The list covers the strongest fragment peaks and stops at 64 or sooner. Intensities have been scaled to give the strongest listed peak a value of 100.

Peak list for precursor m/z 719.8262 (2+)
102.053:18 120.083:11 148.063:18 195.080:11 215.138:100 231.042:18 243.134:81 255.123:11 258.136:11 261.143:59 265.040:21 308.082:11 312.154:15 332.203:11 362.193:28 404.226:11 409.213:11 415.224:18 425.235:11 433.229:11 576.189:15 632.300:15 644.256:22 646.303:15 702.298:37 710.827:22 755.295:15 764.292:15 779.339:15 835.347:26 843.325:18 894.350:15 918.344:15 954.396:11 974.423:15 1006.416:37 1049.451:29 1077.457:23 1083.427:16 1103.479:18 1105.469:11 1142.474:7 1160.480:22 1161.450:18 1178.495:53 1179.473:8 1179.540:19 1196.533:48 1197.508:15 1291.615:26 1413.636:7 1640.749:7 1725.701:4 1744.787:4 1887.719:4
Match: IEIEC[Glutathione]IATLE
Match confidence: very likely
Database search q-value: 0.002
Fragment ions:
immonium E	102.053
a2	215.138
b2	243.134
y2	261.143
y3	362.193
y4-H2O	415.224
y4	433.229
precursor-H2O²⁺	710.827
internal-IEC[Glutathione]I	764.292
y6	954.396
b6	1006.416
b7	1077.457
y7	1083.427
b8-H2O	1160.480
b8	1178.495
y8	1196.533
b9	1291.615

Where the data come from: The sample: organism: Physcomitrella patens. The digest was prepared with trypsin. Recorded on TripleTOF 5600.